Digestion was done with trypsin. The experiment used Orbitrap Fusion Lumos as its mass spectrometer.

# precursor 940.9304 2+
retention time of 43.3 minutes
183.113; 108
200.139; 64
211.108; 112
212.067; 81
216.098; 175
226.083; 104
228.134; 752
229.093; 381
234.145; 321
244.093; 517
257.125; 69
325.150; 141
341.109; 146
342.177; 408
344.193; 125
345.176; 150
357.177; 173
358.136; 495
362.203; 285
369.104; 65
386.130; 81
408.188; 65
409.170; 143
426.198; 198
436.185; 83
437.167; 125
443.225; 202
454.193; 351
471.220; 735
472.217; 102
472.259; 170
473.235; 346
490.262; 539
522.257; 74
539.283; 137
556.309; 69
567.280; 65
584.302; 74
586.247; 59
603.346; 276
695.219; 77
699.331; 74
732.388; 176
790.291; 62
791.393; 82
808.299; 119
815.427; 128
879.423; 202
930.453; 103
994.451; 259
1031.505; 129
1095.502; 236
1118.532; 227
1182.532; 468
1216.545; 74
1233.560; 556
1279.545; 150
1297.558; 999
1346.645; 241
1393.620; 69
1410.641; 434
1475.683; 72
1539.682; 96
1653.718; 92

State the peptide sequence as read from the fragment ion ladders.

With m/z 940.9304 and charge 2+, the precursor has a neutral mass of 1879.846 Da.

With water plus a proton (19.018) as the starting point, the y ladder from the C-terminus reads:
y2 234.145: +215.127 = a gap (could be K + S, in either order)
y3 362.203: +128.058 = Q
y4 490.262: +128.059 = Q
y5 603.346: +113.084 = L/I
y6 732.388: +129.042 = E
y7 879.423: +147.035 = M(+15.99)
y8 994.451: +115.028 = D
y9 1095.502: +101.051 = T
y10 1182.532: +87.030 = S
y11 1297.558: +115.026 = D
y12 1410.641: +113.083 = L/I
y13 1539.682: +129.041 = E
y14 1653.718: +114.036 = N
Gap from the last y ion to MH+: 227.14 = a gap (could be A + R, or L/I + N, or Q + V, in either order)

Starting from a proton (1.007), the b series reads from the N-terminus:
b2 228.134: +227.127 = a gap (could be A + R, or L/I + N, or Q + V, in either order)
b3 342.177: +114.043 = N
b4 471.220: +129.043 = E
b5 584.302: +113.082 = L/I
b6 699.331: +115.029 = D

These singly charged ions give only part of the sequence: [227.127]NELDSTDM(+15.99)ELQQ[215.127]. Read L as L or I.

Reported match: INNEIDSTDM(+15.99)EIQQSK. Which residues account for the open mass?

IN accounts for the 227.127 gap (calc. 227.127).
SK accounts for the 215.127 gap (calc. 215.127).
The peptide's calculated mass is 1879.847 Da.

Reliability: near certain
Fragment ions: y2 +SK 234.145 | y3 +Q 362.203 | y4 +Q 490.262 | y5 +I 603.346 | y6 +E 732.388 | y7 +M(+15.99) 879.423 | y8 +D 994.451 | y9 +T 1095.502 | y10 +S 1182.532 | y11 +D 1297.558 | y12 +I 1410.641 | y13 +E 1539.682 | y14 +N 1653.718 | b2 +IN 228.134 | b3 +N 342.177 | b4 +E 471.220 | b5 +I 584.302 | b6 +D 699.331 | y3-H2O 344.193 | y3-NH3 345.176 | y4-NH3 473.235 | y7-CH4SO 815.427 | y8-CH4SO 930.453 | y9-CH4SO 1031.505 | y10-CH4SO 1118.532 | y11-CH4SO 1233.560 | y11-H2O 1279.545 | y12-CH4SO 1346.645 | y12-NH3 1393.620 | y13-CH4SO 1475.683 | b2-NH3 211.108 | b3-NH3 325.150 | b4-NH3 454.193 | b5-NH3 567.280 | a2 200.139 | a4 443.225 | a5 556.309 | internal-QS 216.098 | internal-NE-H2O 226.083 | internal-NN 229.093 | internal-NE 244.093 | internal-QQ 257.125 | internal-NEI 357.177 | internal-NNE 358.136